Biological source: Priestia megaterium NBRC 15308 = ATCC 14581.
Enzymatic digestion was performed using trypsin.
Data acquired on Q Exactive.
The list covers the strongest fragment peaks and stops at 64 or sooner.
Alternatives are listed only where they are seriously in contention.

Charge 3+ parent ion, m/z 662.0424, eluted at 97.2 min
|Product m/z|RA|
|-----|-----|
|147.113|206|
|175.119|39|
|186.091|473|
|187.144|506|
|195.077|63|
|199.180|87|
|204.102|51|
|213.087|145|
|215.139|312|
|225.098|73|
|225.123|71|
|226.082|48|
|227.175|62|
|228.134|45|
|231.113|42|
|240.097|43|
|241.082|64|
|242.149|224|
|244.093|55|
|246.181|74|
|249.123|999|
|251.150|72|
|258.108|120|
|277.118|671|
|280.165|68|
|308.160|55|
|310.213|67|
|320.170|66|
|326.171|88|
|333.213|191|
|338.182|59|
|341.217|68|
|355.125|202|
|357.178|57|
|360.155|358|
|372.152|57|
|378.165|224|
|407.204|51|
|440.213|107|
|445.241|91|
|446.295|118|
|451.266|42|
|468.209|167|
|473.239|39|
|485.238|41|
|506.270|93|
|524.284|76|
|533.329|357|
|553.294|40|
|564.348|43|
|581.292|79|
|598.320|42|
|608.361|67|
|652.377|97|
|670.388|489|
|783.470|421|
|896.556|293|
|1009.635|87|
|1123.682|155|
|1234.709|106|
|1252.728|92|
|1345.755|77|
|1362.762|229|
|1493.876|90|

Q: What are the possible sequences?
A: FETLLQENLLLHSLSVK
Assignment confidence: secure, 99%

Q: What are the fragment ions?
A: y(1) at 147.113 | LL-CO internal at 199.180 | y(4)-NH3^2 at 215.139 | HS internal at 225.098 | EN-H2O internal at 226.082 | LL internal at 227.175 | NL internal at 228.134 | QE-H2O internal at 240.097 | LQ internal at 242.149 | EN internal at 244.093 | y(2) at 246.181 | a(2) at 249.123 | LH internal at 251.150 | QE internal at 258.108 | b(2) at 277.118 | LHS-H2O internal at 320.170 | y(3) at 333.213 | LHS internal at 338.182 | NLL internal at 341.217 | ENL internal at 357.178 | b(3)-H2O at 360.155 | QEN internal at 372.152 | b(3) at 378.165 | y(4) at 446.295 | LLHS internal at 451.266 | b(4)-H2O at 473.239 | LQEN internal at 485.238 | y(5) at 533.329 | y(6)-H2O at 652.377 | y(6) at 670.388 | y(7) at 783.470 | y(8) at 896.556 | y(9) at 1009.635 | y(10) at 1123.682 | y(11)-H2O at 1234.709 | y(11) at 1252.728 | y(12)-H2O at 1362.762 | y(13) at 1493.876

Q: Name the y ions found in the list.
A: y1, y2, y3, y4, y5, y6, y7, y8, y9, y10, y11 and y13.

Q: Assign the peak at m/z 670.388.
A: At m/z 670.388 the ion is y(6), which denotes the last 6 residues (HSLSVK), charge 1+.

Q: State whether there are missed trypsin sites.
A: No site was missed.

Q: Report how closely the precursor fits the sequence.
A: Using the theoretical m/z of 662.0420, one obtains an error of +0.7 ppm.